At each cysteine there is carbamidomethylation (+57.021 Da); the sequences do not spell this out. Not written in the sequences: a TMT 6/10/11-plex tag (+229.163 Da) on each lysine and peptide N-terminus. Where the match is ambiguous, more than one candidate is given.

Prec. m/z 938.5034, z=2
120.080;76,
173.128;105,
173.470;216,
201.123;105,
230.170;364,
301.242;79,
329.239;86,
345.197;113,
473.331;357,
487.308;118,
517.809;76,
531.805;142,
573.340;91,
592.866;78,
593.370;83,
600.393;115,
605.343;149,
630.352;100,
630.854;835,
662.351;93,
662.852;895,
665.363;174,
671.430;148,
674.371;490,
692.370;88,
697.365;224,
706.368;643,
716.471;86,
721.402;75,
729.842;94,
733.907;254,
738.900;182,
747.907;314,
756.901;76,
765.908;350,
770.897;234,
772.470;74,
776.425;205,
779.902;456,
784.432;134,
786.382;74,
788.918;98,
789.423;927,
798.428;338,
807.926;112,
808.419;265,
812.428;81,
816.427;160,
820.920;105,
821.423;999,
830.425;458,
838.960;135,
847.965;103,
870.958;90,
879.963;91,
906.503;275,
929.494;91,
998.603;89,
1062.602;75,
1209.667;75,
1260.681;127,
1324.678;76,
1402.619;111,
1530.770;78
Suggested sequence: KEAM[+15.9949]GAFDSFTVV (high)
Elemental formula: C79[13C]8H136N16[15N]2O25S; Error: +3.7 ppm; Bond coverage: 8 of 12; Protein's organism: Chlamydomonas reinhardtii; Measured neutral mass: 1874.992 Da
Peak identities: 716.471 is b2 +KE; 1062.602 is b6; 531.805 is b6++; 1209.667 is b7 +F; 605.343 is b7++; 662.852 is b8++ +D; 706.368 is b9++ +S; 779.902 is b10++ +F; 830.425 is b11++ +T; 879.963 is b12++ +V; 998.603 is b6-CH4SO; 697.365 is b9-H2O++; 770.897 is b10-H2O++; 821.423 is b11-H2O++; 870.958 is b12-H2O++; 906.503 is p-CH4SO++; 929.494 is p-H2O++; 120.080 is Imm-F; 230.170 is whole tag

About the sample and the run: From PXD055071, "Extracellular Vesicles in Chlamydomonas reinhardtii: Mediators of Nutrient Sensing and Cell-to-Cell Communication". The biological material was derived from Chlamydomonas reinhardtii. The sample: material: extracellular vesicles from culture medium. Protein cleavage by trypsin. How were the spectra acquired? On Orbitrap Fusion, using HCD.